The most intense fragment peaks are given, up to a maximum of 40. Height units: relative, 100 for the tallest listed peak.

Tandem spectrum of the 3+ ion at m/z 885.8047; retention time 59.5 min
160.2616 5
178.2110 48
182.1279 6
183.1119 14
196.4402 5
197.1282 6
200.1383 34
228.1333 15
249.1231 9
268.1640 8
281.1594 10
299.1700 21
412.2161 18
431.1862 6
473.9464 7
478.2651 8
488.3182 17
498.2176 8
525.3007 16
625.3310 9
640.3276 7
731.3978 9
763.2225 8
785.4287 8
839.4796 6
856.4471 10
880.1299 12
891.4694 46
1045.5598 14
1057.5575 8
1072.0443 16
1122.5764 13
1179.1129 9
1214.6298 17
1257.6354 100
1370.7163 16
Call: QVALTFVDPDAKLPDSQVQDILSR
Confidence: good, 90%
Modified residues: none
Formula: C117H191N31O39
Explained intensity: 72%
Backbone bonds with an ion: 11 of 23
Protein: Integral membrane protein MviN, putative (MSMEG_6929, A0R7I5)
Residues: 765-788
Neutral mass: 2654.392 Da
Annotation: 200.1383 [a2]; 228.1333 [b2]; 249.1231 [internal TF]; 281.1594 [b3-H2O]; 299.1700 [b3]; 412.2161 [internal PDAK]; 488.3182 [y4]; 525.3007 [internal PDAKL]; 731.3978 [y6]; 785.4287 [y14 2+]; 856.4471 [b8-H2O]; 880.1299 [prec-NH3 3+]; 891.4694 [y16 2+]; 1045.5598 [y9]; 1072.0443 [y19 2+]; 1122.5764 [y20 2+]; 1179.1129 [y21 2+]; 1214.6298 [y22 2+]; 1257.6354 [y11]; 1370.7163 [y12]

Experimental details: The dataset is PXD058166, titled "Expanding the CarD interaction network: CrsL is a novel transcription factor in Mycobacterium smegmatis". The sample is from Mycolicibacterium smegmatis. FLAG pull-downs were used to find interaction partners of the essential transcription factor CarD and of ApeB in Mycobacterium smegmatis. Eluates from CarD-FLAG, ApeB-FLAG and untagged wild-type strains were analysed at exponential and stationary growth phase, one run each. Conditions of this sample: material: cells; genotype: wild type (untagged); time: stationary phase (24 h); medium: Middlebrook 7H9 with 0.2% glycerol and 0.05% Tween 80; extract: anti-FLAG immunoprecipitation eluate. Enzymatic digestion was performed using trypsin. Instrument = Orbitrap Fusion Lumos; fragmentation = HCD.